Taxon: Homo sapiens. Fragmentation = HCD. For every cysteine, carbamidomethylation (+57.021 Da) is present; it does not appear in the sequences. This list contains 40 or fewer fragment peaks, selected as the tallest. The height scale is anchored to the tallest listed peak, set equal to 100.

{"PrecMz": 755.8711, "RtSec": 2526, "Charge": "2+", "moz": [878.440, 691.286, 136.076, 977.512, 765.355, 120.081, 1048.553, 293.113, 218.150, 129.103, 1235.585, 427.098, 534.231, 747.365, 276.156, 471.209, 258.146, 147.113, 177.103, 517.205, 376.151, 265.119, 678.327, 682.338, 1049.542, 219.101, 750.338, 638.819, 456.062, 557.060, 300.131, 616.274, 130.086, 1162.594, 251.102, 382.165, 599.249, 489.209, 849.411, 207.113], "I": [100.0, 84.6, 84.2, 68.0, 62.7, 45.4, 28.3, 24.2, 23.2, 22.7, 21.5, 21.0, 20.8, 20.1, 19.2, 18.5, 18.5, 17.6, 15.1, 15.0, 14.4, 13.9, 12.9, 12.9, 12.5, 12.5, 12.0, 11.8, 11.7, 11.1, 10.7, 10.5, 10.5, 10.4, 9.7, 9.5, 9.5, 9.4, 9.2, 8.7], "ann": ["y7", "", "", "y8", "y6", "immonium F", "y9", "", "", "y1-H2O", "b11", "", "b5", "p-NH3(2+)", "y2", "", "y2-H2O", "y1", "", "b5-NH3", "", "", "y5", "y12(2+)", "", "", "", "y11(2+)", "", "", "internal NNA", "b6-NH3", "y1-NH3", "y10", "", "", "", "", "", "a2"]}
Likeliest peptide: FSNNAVISMRDEK
Confidence: almost certain, 99%
Next best: none in contention
Modified residues: none
Molecular formula: C63H103N19O22S
Monoisotopic mass: 1509.7246 Da
Precursor mass error: +2.0 ppm
Matched intensity: 57%
Backbone bonds with an ion: 10 of 12
Protein's organism: Homo sapiens